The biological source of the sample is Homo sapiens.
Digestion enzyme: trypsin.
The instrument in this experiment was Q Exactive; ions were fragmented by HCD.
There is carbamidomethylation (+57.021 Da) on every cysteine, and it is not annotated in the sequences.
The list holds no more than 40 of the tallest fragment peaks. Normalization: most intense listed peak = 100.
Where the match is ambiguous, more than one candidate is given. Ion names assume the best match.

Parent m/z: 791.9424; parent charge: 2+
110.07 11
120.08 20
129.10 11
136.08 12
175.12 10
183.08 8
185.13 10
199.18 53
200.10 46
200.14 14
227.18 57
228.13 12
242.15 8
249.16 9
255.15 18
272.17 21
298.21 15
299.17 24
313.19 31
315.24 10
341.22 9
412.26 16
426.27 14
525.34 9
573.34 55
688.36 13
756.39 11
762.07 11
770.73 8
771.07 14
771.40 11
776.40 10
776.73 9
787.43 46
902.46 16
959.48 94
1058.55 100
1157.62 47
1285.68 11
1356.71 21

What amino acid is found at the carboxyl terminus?
The residue is arginine (R).

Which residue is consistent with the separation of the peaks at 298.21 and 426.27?
The gap amounts to 128.06; the matching residue is glutamine (Q) at residue mass 128.06.

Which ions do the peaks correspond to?
175.12: y1, 272.17: y2, 573.34: y5, 688.36: y6, 787.43: y7, 902.46: y8, 959.48: y9, 1058.55: y10, 1157.62: y11, 1285.68: y12, 1356.71: y13, 227.18: b2, 298.21: b3, 426.27: b4, 525.34: b5, 255.15: y2-NH3, 199.18: a2, 185.13: int(LA), 200.10: int(AQ), 200.14: int(QV-CO), 228.13: int(QV), 299.17: int(AQV), 313.19: int(LAQ), 412.26: int(LAQV)

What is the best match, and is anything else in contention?
ILAQVVGDVDTSLPR (prob. 99%)

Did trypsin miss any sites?
Zero missed sites.

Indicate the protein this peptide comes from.
116 kDa U5 small nuclear ribonucleoprotein component (EFTUD2, Q15029), residues 380 to 394.

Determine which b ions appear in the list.
b2, b3, b4 and b5.

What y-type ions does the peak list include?
y1, y2, y5, y6, y7, y8, y9, y10, y11, y12 and y13.